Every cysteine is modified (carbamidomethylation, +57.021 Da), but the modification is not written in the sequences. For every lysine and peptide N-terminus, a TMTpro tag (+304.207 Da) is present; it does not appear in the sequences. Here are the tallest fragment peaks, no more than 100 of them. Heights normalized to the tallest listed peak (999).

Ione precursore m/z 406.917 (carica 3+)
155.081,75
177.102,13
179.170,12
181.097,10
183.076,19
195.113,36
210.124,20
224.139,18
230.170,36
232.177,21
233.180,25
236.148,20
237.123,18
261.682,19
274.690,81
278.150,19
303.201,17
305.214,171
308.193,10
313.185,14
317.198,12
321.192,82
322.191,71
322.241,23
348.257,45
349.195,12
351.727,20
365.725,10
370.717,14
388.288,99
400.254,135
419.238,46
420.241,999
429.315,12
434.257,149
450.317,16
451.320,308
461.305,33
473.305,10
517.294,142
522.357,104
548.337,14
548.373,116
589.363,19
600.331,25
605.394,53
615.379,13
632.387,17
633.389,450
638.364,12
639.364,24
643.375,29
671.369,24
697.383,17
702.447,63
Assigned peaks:
| m/z | ion |
|---|---|
| 236.148 | y4-NH3²⁺ |
| 305.214 | tag ion |
| 351.727 | y6²⁺ |
| 400.254 | y7²⁺ |
| 420.241 | b1 |
| 517.294 | b2 |
| 589.363 | y5 |
| 702.447 | y6 |
Best hit: DPLTITVR (likely, 75%)

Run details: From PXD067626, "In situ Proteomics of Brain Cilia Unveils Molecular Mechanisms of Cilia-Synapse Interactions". The sample is from Mus musculus. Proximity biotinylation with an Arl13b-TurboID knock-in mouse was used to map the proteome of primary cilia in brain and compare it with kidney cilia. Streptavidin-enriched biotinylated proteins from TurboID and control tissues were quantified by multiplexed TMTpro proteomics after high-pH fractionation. Experimental condition: extract: streptavidin-enriched biotinylated proteins; fraction: fraction 4. Peptides were generated by digestion with trypsin. MS/MS fragmentation: HCD.